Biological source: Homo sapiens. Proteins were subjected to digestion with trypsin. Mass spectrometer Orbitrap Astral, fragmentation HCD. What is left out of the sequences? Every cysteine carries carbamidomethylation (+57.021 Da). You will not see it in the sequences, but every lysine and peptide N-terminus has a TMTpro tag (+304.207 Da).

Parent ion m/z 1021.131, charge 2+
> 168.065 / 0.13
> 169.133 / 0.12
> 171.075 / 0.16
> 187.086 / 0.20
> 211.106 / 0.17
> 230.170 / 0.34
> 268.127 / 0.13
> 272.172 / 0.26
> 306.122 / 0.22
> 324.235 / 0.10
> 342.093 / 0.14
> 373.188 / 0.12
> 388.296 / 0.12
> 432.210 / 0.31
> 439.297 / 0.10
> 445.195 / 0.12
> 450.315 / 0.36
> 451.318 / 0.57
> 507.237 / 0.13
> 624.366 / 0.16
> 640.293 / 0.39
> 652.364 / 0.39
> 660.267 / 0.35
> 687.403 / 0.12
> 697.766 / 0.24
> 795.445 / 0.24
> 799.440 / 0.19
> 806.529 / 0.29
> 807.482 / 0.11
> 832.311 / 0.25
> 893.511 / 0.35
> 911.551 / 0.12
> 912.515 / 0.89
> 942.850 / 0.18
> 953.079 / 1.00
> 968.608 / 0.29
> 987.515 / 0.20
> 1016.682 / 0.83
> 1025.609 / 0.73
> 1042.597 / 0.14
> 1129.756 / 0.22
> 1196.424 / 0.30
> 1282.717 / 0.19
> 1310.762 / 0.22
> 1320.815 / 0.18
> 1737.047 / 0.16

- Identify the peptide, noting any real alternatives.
  FAEFLLPLLIEK (very high, 99%)

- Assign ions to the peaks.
  y(1)+ at 451.32, a(3)+ at 624.37, b(3)+ at 652.36, b(4)+ at 799.44, y(4)+ at 806.53, b(5)+ at 912.52, y(6)+ at 1016.68, b(6)+ at 1025.61, y(7)+ at 1129.76